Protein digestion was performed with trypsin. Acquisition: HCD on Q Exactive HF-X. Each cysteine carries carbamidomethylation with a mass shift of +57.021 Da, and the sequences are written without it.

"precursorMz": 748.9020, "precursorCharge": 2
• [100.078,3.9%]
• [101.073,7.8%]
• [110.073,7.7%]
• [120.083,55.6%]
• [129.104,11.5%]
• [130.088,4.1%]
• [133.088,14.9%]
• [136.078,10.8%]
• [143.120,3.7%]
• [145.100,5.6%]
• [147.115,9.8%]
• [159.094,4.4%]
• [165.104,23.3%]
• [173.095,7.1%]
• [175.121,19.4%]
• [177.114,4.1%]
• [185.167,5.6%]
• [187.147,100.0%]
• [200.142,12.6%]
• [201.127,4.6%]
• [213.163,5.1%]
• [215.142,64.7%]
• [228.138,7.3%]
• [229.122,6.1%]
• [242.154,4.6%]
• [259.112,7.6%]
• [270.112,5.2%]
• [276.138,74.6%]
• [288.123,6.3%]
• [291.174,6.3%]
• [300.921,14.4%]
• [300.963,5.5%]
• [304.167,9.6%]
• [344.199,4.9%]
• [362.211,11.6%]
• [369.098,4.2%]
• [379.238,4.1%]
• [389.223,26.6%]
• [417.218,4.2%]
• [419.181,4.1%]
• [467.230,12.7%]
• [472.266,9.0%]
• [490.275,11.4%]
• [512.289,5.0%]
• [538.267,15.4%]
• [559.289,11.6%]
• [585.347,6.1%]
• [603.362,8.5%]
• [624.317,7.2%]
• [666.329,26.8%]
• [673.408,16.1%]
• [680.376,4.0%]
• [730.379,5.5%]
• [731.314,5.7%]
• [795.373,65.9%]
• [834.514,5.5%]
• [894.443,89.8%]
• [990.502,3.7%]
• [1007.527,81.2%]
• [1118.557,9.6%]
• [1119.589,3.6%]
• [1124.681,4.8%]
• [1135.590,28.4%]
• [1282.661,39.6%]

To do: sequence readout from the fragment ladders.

The neutral mass is 1495.789 Da for the 2+ precursor at m/z 748.9020.

y series, read from the C-terminus, starting from water plus a proton (19.018):
y1 175.121: +156.103 = R
y2 304.167: +129.046 = E
y3 467.230: +163.063 = Y
y4 538.267: +71.037 = A
y5 666.329: +128.062 = Q
y6 795.373: +129.044 = E
y7 894.443: +99.070 = V
y8 1007.527: +113.084 = L/I
y9 1135.590: +128.063 = Q
y10 1282.661: +147.071 = F
Taking the last y ion from MH+ leaves 214.14 = tentatively L/I + T, order unknown

Here is the b series, read from the N-terminus and starting from a proton (1.007):
b2 215.142: +214.135 = tentatively L/I + T, order unknown
b3 362.211: +147.069 = F
b4 490.275: +128.064 = Q
b5 603.362: +113.087 = L/I

Reading, N- to C-terminus: (214.135 Da)FQLVEQAYER (unresolved stretches are given as masses). L is written for L/I.

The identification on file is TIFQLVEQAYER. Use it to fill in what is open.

214.135 Da is TI, whose residues add up to 214.132.
The peptide's calculated mass is 1495.767 Da.

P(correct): 0.99
Matched peaks:
175.121	y1+
304.167	y2+
467.230	y3+
538.267	y4+
666.329	y5+
795.373	y6+
894.443	y7+
1007.527	y8+
1135.590	y9+
1282.661	y10+
215.142	b2+
362.211	b3+
490.275	b4+
603.362	b5+
990.502	y8-NH3+
1118.557	y9-NH3+
559.289	y9-H2O++
344.199	b3-H2O+
472.266	b4-H2O+
585.347	b5-H2O+
187.147	a2+
185.167	int(LV-CO)
201.127	int(VE-CO)
213.163	int(LV)
229.122	int(VE)
242.154	int(QL)
276.138	int(FQ)
389.223	int(IFQ)
101.073	Imm-Q
120.083	Imm-F
136.078	Imm-Y